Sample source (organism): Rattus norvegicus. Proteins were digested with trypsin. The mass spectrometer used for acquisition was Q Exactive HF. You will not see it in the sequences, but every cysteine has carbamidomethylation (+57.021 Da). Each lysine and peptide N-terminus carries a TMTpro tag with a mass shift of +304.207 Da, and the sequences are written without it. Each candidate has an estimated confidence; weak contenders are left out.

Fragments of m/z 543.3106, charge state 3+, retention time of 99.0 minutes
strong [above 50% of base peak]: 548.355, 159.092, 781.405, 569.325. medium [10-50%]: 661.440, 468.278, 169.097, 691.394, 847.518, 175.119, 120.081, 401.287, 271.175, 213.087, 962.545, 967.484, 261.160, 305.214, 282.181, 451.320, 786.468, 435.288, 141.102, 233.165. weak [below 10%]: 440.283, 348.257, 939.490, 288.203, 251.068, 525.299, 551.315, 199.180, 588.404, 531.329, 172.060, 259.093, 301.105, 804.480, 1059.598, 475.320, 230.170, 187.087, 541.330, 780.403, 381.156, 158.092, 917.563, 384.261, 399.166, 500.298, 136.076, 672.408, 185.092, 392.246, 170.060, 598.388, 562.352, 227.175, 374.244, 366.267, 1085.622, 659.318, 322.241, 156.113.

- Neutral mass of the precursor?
  Neutral mass: 1626.910 Da; formula: (m/z − 1.00728) × 3.

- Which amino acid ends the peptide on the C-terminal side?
  Arginine, written R.

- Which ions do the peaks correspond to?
    120.081 imm(F)
  136.076 imm(Y)
  158.092 y1-NH3
  159.092 imm(W)
  175.119 y1
  185.092 int PD-CO
  199.180 int LL-CO
  213.087 int PD
  227.175 int LL
  233.165 int IF-CO
  261.160 int IF
  271.175 y2-NH3
  288.203 y2
  305.214 tag ion
  374.244 int IFL
  384.261 y3-NH3
  399.166 int PDW
  401.287 y3
  440.283 a1
  468.278 b1
  531.329 y4-NH3
  541.330 a2
  548.355 y4
  551.315 b2-H2O
  569.325 b2
  659.318 int PDWIF
  661.440 y5
  781.405 b4
  847.518 y6
  939.490 a5
  962.545 y7
  967.484 b5
  1059.598 y8

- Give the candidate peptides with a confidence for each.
  1. YTPDWIFLLR, probability 99%

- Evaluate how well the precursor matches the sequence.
  Calculation gives m/z 543.3104, hence an error of +0.3 ppm.

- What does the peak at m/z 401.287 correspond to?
  At m/z 401.287 the ion is y3, which denotes the last 3 residues (LLR), charge 1+.

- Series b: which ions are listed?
  b1, b2, b4 and b5.